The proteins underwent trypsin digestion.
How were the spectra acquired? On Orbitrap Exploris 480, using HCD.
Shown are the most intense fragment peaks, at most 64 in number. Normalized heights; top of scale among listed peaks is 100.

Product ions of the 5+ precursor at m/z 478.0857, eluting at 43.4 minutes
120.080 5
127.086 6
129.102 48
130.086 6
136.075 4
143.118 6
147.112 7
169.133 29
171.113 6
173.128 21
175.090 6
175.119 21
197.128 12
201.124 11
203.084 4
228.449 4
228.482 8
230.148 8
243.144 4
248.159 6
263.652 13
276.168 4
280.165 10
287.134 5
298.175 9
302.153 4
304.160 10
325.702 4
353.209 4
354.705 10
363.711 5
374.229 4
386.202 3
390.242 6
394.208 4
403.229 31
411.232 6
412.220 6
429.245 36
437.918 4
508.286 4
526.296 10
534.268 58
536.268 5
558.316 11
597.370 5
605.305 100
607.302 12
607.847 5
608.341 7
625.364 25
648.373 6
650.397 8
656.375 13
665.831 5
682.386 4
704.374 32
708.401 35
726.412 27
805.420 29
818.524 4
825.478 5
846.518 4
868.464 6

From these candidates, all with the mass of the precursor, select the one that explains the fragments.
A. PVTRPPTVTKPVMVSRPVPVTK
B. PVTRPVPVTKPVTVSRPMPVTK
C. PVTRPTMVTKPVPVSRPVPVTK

PVTRPVPVTKPVTVSRPMPVTK (B). Matching the b and y ions to the spectrum gives 6 for A, 14 for B and 6 for C.

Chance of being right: 99%
Explained peaks:
y1: 147.112
y2: 248.159
y10++: 558.316
y11++: 607.847
y12++: 656.375
y12+++: 437.918
b2: 197.128
b3: 298.175
b5++: 276.168
b6: 650.397
b6++: 325.702
b7++: 374.229
b8: 846.518
b18+++: 648.373
y1-H2O: 129.102
y1-NH3: 130.086
y2-H2O: 230.148
b3-H2O: 280.165
a2: 169.133
a8: 818.524